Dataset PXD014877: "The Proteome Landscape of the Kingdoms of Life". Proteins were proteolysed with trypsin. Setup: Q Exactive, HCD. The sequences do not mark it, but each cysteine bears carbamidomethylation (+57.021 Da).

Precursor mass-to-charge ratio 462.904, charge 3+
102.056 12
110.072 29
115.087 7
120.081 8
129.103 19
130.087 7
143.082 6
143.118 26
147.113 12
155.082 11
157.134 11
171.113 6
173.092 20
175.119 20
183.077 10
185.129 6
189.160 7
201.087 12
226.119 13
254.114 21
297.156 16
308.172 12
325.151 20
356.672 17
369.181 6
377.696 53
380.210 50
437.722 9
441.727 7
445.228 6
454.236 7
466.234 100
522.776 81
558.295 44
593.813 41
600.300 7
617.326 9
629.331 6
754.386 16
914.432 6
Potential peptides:
- EAAALGDAEEVRR - 99%
Molecular formula: C56H95N19O22 | Calculated monoisotopic mass: 1385.6899 Da | Explained intensity: 66% | Bond coverage: 8 of 12 | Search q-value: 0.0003 | Neutral mass: 1385.690 Da | Order taken from the database: A8-R12
Ions assigned:
a1 102.06
int(AA-CO) 115.09
int(AA) 143.08
int(LG-CO) 143.12
int(AL-CO) 157.13
int(LG) 171.11
a2 173.09
y1 175.12
b2-H2O 183.08
int(AL) 185.13
b2 201.09
b3-H2O 254.11
b4-H2O 325.15
y6^2 380.21
y7^2 437.72
y8^2 466.23
y9^2 522.78
y10^2 558.30
y11^2 593.81
y12^2 629.33
y8-NH3 914.43